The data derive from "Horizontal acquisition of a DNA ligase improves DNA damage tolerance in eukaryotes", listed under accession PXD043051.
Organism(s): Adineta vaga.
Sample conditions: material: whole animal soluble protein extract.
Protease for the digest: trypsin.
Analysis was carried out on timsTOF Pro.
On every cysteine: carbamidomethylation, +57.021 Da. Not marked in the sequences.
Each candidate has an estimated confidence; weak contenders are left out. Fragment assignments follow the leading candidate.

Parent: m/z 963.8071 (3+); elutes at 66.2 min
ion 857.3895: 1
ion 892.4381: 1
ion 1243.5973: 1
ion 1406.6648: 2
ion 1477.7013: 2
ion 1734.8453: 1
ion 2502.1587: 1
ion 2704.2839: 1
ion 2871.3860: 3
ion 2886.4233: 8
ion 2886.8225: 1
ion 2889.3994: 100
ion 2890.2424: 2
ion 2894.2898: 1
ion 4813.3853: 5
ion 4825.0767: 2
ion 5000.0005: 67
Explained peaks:
* 892.4381 = y16++
* 2704.2839 = y24+
* 1243.5973 = b11+
* 1406.6648 = b12+
* 1477.7013 = b13+
* 1734.8453 = b16+
* 2889.3994 = parent+
First choice: GKAEAHFDIHHYAGTVSYTATGWLEK - low, 60%; alternatively something unlisted - low, 40%
Precursor neutral mass: 2888.399 Da